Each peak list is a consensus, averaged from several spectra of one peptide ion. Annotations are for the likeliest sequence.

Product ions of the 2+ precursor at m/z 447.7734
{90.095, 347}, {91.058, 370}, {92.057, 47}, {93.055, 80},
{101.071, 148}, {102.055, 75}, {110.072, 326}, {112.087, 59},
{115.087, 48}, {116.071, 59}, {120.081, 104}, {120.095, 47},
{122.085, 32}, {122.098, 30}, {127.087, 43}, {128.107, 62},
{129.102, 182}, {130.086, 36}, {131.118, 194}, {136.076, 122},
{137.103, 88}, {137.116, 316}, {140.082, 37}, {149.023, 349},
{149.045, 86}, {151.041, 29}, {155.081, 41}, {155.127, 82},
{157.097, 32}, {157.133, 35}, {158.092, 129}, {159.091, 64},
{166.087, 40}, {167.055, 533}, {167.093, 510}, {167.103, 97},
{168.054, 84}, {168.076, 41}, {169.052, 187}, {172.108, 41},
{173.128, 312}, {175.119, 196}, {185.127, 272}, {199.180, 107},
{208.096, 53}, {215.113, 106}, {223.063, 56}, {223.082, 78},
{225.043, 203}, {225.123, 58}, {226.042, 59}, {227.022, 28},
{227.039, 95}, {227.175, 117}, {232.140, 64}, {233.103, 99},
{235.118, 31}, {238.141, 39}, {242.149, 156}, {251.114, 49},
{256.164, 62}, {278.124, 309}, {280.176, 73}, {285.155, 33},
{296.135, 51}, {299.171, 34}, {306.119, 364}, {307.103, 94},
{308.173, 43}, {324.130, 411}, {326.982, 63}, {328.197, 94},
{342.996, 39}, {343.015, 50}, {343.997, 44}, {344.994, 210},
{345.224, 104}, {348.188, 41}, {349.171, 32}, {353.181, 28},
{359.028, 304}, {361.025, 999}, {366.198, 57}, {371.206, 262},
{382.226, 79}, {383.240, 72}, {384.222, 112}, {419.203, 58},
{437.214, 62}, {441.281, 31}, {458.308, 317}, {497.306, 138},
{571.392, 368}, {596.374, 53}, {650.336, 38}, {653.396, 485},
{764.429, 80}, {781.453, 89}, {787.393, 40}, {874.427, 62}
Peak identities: 101.071: immonium Q | 185.127: y1 | 225.123: b2-NH3 | 242.149: b2 | 256.164: y2 | 299.171: b3 | 384.222: y3 | 497.306: y4 | 596.374: y5 | 653.396: y6 | 764.429: y7-NH3 | 781.453: y7
First choice: IQGVIQAR[Label:13C(6)15N(4)] - 90%
Formula: C32[13C]6H69N9[15N]4O11
Calculated monoisotopic mass: 893.5322 Da
Intensity explained: 13%
Bond coverage: 7 of 7
Protein match: ATP phosphoribosyltransferase (hisG, P60757)
Protein positions: 217-224
Species: Escherichia coli

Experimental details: This sample is of Escherichia coli origin. The spectra were recorded with HCD fragmentation.